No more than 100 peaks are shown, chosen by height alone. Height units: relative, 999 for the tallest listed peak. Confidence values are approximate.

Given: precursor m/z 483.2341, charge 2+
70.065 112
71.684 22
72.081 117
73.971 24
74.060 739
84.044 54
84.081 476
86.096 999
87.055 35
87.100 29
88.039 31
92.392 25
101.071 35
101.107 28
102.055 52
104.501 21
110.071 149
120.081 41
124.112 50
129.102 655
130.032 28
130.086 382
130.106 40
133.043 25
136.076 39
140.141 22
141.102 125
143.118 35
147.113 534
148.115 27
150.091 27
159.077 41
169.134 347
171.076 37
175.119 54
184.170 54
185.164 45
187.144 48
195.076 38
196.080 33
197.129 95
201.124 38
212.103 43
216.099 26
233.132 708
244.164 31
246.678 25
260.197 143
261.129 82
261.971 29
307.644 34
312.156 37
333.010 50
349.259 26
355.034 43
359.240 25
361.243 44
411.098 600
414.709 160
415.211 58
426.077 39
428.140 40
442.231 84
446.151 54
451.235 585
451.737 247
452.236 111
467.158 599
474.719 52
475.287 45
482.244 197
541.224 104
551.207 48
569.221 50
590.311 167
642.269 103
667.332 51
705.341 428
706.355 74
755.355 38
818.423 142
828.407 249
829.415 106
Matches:
1. M[+15.9949]LDDNTLK, 99%
Elemental formula: C39H68N10O16S
Calculated monoisotopic mass: 964.4535 Da
Matched intensity: 62%
Backbone bonds with an ion: 7 of 7
Measured neutral mass: 964.454 Da
Fragment ions: [(147.113, "y1"), (260.197, "y2"), (361.243, "y3"), (475.287, "y4"), (590.311, "y5"), (705.341, "y6"), (818.423, "y7"), (261.129, "b2"), (129.102, "y1-H2O"), (130.086, "y1-NH3"), (197.129, "b2-CH4SO"), (312.156, "b3-CH4SO"), (541.224, "b5-CH4SO"), (642.269, "b6-CH4SO"), (755.355, "b7-CH4SO"), (233.132, "a2"), (451.235, "precursor-CH4SO++"), (474.719, "precursor-NH3++"), (446.151, "internal DDNT"), (74.060, "imm(T)"), (84.081, "imm(K-NH3)"), (86.096, "imm(L/I)"), (87.055, "imm(N)"), (88.039, "imm(D)"), (101.107, "imm(K)"), (87.100, "imm(L/I) iso1"), (130.106, "y1-H2O iso1"), (148.115, "y1 iso1"), (451.737, "precursor-CH4SO++ iso1"), (452.236, "precursor-CH4SO++ iso2")]

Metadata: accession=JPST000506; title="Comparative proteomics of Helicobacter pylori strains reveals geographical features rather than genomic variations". Experimental condition: organism: Helicobacter pylori. Digest: trypsin.